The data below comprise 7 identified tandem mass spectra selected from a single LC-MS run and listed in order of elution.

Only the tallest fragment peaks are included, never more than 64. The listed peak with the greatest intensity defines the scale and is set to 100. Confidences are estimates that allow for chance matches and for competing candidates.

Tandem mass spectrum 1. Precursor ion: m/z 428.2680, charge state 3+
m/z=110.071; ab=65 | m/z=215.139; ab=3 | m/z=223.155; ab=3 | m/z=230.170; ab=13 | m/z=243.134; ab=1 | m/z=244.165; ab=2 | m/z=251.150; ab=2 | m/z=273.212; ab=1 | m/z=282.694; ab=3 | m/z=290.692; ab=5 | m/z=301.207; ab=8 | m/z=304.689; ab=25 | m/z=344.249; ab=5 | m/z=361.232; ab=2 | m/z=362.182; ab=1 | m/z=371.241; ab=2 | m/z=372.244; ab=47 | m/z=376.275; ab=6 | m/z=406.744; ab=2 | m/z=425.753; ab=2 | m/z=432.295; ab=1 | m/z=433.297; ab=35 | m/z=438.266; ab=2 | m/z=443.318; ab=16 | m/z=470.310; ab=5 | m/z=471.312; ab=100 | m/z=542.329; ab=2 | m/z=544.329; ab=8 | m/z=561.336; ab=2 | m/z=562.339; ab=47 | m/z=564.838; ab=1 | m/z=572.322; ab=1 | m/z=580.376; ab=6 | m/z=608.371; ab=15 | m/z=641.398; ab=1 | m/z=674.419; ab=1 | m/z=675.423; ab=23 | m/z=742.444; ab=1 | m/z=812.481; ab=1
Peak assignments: 376.275 [y1], 433.297 [y2], 562.339 [y3], 675.423 [y4], 544.329 [y3-H2O], 641.398 [p^2+], 230.170 [whole tag]
Shortlist:
  [TMT6plex]-LYTLEGK[TMT6plex] via the M+1 peak [probable, 95%]

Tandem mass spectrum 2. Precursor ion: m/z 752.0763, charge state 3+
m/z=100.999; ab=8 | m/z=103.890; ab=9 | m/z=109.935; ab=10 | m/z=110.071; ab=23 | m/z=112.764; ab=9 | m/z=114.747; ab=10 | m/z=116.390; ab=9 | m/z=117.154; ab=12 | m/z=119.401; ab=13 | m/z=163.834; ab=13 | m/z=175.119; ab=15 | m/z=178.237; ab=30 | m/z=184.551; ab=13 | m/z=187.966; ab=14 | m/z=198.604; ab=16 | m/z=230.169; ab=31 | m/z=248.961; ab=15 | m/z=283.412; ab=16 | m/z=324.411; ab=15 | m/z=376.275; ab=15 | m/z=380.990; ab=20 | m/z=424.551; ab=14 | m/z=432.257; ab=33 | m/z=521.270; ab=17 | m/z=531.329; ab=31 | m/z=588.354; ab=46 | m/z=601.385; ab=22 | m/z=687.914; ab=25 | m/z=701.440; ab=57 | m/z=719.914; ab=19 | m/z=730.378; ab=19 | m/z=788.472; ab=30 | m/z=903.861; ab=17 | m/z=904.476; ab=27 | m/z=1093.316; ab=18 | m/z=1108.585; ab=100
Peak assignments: 175.119 [y1], 432.257 [y4], 1108.585 [y10], 531.329 [b3], 588.354 [b4], 701.440 [b5], 788.472 [b6], 110.071 [imm. H], 230.169 [whole tag]
Shortlist:
  [TMT6plex]-TLSGLSQTQPSQQHVGLSR via the M+1 peak [probable, 90%]

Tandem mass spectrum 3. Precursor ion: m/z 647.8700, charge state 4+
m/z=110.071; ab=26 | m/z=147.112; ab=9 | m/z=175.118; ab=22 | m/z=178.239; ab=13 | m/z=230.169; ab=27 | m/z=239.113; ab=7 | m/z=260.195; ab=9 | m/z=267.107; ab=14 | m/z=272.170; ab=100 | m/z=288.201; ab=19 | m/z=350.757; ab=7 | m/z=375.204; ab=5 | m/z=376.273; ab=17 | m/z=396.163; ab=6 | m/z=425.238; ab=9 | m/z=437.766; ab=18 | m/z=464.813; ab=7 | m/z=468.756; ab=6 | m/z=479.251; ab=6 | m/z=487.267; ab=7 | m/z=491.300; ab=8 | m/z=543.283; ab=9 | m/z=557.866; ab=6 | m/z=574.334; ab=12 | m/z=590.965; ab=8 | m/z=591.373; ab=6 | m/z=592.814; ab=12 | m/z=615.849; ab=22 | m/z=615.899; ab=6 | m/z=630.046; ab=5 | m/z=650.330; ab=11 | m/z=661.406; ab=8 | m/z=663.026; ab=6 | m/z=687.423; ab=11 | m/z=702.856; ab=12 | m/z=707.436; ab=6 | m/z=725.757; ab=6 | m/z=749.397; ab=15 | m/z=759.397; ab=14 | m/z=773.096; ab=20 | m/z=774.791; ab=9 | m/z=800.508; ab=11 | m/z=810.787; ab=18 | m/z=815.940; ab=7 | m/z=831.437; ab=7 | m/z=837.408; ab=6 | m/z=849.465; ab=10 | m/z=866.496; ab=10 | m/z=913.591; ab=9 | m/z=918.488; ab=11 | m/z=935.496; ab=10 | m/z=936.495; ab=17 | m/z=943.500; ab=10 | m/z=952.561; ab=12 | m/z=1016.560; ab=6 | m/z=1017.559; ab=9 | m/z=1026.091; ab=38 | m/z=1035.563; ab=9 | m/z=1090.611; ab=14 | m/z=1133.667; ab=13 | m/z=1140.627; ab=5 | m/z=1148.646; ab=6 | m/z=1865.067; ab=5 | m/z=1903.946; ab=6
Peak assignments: 175.118 [y1], 272.170 [y2], 774.791 [y16^3+], 267.107 [b2], 479.251 [b6^2+], 543.283 [b7^2+], 592.814 [b8^2+], 702.856 [b10^2+], 759.397 [b11^2+], 815.940 [b12^2+], 773.096 [b16^3+], 396.163 [b3-H2O], 239.113 [a2], 574.334 [int. TK[TMT6plex]D], 687.423 [int. LTK[TMT6plex]D], 110.071 [imm. H], 230.169 [whole tag]
Shortlist:
  HEFGK[TMT6plex]EQVGYLLLTK[TMT6plex]DPR [secure, 99%]

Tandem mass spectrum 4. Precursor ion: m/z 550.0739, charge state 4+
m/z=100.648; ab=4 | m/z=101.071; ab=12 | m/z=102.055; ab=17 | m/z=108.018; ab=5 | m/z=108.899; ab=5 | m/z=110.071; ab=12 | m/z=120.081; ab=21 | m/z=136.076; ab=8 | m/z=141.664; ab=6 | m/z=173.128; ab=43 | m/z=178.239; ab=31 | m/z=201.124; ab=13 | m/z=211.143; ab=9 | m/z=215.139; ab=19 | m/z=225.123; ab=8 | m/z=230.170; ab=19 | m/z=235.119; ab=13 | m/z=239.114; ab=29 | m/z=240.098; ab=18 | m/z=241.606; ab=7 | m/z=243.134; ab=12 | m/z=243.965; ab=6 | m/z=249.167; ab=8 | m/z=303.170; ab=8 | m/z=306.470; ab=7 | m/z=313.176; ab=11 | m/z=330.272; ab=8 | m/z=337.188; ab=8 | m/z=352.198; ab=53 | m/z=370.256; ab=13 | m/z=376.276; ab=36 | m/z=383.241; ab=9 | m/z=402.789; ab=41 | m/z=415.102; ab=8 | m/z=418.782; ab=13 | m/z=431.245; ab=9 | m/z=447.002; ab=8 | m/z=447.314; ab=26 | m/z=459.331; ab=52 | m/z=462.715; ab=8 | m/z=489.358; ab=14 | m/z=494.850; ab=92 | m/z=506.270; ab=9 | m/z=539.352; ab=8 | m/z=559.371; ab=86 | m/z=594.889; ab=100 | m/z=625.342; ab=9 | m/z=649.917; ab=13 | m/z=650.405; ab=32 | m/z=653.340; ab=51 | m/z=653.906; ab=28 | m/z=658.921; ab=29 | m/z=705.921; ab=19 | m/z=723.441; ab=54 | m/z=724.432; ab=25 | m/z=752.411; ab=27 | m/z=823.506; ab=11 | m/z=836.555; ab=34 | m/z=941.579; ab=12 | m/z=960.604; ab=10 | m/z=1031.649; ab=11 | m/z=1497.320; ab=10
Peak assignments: 376.276 [y1], 447.314 [y2], 402.789 [y3^2+], 459.331 [y4^2+], 494.850 [y5^2+], 559.371 [y6^2+], 594.889 [y7^2+], 658.921 [y8^2+], 723.441 [y9^2+], 239.114 [b2], 352.198 [b3], 506.270 [b5], 653.340 [b6], 752.411 [b7], 649.917 [y8-H2O^2+], 650.405 [y8-NH3^2+], 431.245 [b4-H2O], 625.342 [a6], 211.143 [int. LP], 101.071 [imm. Q], 102.055 [imm. E], 110.071 [imm. H], 120.081 [imm. F], 230.170 [whole tag]
Shortlist:
  THLPGFVEQAEALK[TMT6plex]AK[TMT6plex] [secure, 99%]

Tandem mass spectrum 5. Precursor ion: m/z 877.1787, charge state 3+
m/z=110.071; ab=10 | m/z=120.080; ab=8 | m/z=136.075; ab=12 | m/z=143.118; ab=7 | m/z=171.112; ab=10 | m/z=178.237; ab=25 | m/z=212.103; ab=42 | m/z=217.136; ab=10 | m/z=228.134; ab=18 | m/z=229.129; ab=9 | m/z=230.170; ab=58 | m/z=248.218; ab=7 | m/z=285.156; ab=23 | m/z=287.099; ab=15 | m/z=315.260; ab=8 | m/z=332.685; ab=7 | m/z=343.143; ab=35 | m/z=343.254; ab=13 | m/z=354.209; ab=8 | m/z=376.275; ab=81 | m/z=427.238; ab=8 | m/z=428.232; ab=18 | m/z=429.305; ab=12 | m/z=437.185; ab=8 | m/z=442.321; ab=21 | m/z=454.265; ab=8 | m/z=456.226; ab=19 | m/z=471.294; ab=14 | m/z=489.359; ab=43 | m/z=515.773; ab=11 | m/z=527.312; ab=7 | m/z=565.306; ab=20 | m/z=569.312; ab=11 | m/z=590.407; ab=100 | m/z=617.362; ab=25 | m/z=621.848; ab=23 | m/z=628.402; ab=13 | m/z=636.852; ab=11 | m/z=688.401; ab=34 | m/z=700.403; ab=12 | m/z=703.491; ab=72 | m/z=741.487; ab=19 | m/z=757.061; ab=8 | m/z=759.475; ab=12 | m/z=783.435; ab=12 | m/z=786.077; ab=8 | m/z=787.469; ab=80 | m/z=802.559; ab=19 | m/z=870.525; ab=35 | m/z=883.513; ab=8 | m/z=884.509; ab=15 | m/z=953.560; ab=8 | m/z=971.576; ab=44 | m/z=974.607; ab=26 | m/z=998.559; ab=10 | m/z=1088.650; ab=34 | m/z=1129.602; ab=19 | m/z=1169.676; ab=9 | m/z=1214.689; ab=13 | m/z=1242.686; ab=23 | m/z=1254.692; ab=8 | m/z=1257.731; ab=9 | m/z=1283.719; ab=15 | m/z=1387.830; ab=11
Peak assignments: 376.275 [y1], 489.359 [y2], 590.407 [y3], 703.491 [y4], 802.559 [y5], 974.607 [y7], 1088.650 [y8], 1387.830 [y11], 171.112 [b2], 228.134 [b3], 787.469 [b6], 998.559 [b8], 1129.602 [b9], 565.306 [b9^2+], 1242.686 [b10], 621.848 [b10^2+], 1257.731 [y10-NH3], 143.118 [a2], 759.475 [a6], 1214.689 [a10], 212.103 [int. PN], 287.099 [int. NGD], 343.143 [int. PNM], 429.305 [int. AK[TMT6plex]], 456.226 [int. PNMI], 569.312 [int. PNMII], 617.362 [int. GMAK[TMT6plex]], 700.403 [int. K[TMT6plex]PNM], 230.170 [whole tag]
Shortlist:
  VAGMAK[TMT6plex]PNMIISVNGDVITIK[TMT6plex] [secure, 99%]

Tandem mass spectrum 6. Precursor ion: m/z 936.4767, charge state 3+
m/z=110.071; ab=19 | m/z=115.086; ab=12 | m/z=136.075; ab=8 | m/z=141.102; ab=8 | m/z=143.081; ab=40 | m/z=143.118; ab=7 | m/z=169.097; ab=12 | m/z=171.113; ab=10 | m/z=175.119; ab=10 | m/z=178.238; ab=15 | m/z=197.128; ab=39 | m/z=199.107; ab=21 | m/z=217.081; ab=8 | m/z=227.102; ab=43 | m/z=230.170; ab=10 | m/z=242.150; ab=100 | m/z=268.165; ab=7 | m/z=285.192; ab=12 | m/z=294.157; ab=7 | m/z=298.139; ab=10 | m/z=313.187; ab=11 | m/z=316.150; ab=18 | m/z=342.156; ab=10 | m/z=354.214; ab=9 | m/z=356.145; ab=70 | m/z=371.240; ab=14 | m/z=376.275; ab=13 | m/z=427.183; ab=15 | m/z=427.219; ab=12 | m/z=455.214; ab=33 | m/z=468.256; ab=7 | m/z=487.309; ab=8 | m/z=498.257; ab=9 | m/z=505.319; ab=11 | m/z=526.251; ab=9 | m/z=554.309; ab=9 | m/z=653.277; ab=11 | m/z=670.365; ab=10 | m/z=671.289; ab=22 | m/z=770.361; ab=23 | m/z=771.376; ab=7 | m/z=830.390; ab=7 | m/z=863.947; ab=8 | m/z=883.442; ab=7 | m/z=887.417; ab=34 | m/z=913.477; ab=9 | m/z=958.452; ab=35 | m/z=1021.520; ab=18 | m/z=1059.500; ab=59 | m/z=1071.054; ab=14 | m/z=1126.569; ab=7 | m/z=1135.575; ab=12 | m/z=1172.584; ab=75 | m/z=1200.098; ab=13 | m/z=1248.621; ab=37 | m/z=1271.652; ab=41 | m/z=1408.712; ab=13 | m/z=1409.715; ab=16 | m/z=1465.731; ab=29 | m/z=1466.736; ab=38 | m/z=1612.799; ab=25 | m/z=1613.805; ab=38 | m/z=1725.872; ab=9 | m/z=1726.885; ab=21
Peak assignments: 175.119 [y1], 371.240 [y3], 670.365 [y6], 830.390 [y7], 887.417 [y8], 958.452 [y9], 1059.500 [y10], 1172.584 [y11], 1271.652 [y12], 1408.712 [y13], 1465.731 [y14], 1612.799 [y15], 1725.872 [y16], 143.081 [b2], 242.150 [b3], 313.187 [b4], 354.214 [y3-NH3], 468.256 [y4-NH3], 1126.569 [y21-NH3^2+], 115.086 [a2], 285.192 [a4], 141.102 [int. AP-CO], 143.118 [int. AV-CO], 169.097 [int. AP], 171.113 [int. AV], 197.128 [int. PV], 199.107 [int. PE-CO], 217.081 [int. SE], 227.102 [int. PE], 268.165 [int. VAP], 294.157 [int. GHV], 298.139 [int. APE], 316.150 [int. EVS], 342.156 [int. FGH], 356.145 [int. PEE], 427.183 [int. APEE], 455.214 [int. PEEV], 671.289 [int. PEEVSE], 110.071 [imm. H], 1409.715 [y13 isotope], 1466.736 [y14 isotope], 1613.805 [y15 isotope]
Shortlist:
  AAVAPEEVSEVIFGHVLTAGC[Carbamidomethyl]GQNPVR [secure, 99%]

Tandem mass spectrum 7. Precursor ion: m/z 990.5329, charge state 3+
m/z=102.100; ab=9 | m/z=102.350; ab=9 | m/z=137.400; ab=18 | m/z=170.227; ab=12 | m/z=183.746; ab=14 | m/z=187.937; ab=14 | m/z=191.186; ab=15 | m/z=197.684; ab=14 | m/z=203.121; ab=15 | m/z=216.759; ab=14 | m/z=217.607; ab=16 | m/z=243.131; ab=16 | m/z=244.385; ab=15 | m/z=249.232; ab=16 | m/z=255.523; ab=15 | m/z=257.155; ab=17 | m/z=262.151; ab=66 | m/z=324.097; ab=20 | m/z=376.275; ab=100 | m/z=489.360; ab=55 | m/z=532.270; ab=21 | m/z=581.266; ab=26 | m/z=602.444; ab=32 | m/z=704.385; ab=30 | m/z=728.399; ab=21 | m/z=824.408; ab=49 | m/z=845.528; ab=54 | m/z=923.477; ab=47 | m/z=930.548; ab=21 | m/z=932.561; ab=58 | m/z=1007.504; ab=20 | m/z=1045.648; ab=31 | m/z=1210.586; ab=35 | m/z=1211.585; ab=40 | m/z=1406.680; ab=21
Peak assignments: 376.275 [y1], 489.360 [y2], 602.444 [y3], 845.528 [y6], 932.561 [y7], 1045.648 [y8], 824.408 [b8], 923.477 [b9], 1210.586 [b12], 1007.504 [b10-NH3], 532.270 [b11-H2O^2+], 243.131 [int. EL], 1211.585 [b12 isotope]
Shortlist:
  HTIMAGNVVTGEMVEELILSGADIIK[TMT6plex] [probable, 90%]

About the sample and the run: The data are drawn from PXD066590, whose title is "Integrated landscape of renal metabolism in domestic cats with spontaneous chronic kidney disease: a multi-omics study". organism=Felis catus. Sample conditions: material: kidney medulla. Digestion of the proteins employed trypsin. Measurements were performed with Orbitrap Fusion Lumos as the instrument.